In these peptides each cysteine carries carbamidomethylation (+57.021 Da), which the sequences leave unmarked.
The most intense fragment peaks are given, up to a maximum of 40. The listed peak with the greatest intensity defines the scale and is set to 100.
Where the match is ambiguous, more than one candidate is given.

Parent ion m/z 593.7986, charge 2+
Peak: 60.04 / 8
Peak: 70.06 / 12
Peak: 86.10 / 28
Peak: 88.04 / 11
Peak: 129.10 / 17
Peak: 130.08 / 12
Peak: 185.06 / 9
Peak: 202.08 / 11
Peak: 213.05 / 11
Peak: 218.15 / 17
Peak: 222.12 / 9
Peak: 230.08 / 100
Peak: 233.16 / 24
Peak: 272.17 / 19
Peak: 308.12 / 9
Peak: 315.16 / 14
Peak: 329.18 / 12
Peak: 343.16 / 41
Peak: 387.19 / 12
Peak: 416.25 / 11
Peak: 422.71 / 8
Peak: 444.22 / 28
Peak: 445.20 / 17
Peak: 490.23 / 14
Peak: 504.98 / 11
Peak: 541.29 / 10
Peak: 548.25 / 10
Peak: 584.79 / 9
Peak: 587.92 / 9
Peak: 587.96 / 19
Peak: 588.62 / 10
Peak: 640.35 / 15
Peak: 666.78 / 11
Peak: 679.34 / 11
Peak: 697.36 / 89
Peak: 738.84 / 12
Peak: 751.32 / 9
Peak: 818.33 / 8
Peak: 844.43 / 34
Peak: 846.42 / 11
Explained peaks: y2 +RP 272.17; y3 +D 387.19; y4 +G 444.22; y6 +PV 640.35; y7 +G 697.36; y8 +F 844.43; b2 +DN 230.08; b3 +L 343.16; b4 +F 490.23; y7-H2O 679.34; b2-NH3 213.05; a1 88.04; a2 202.08; a3 315.16; prec-H2O^2 584.79; P immonium 70.06; L/I immonium 86.10
Plausible peptides:
- DNLFGPVGDRP [99%]
Mods: none
Elemental formula: C52H79N15O17
Monoisotopic mass: 1185.5778 Da
Backbone bonds with an ion: 7 of 10
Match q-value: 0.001
Source protein: Extracellular solute-binding protein (rbsB-2, I3R826)
Location: 266-276
Termini: one end was not made by the enzyme
Residues whose order the peaks leave open: D1-N2, P6-V7, R10-P11

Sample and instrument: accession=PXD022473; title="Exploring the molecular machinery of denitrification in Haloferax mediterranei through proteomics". The biological source of the sample is Haloferax mediterranei ATCC 33500. Sample conditions: strain: R-4 (ATCC 33500); material: membrane fraction (detergent micelles); genotype: wild type; treatment: anaerobic with 50 mM nitrate (denitrifying); time: 6 days anaerobic incubation; medium: 20% salt water with 0.5% yeast extract; extract: Triton X-100 solubilised membrane proteins; method: reversed-phase peptide LC, positive ESI QTOF, Auto MS/MS. Digest: trypsin. Dissociation method: CID.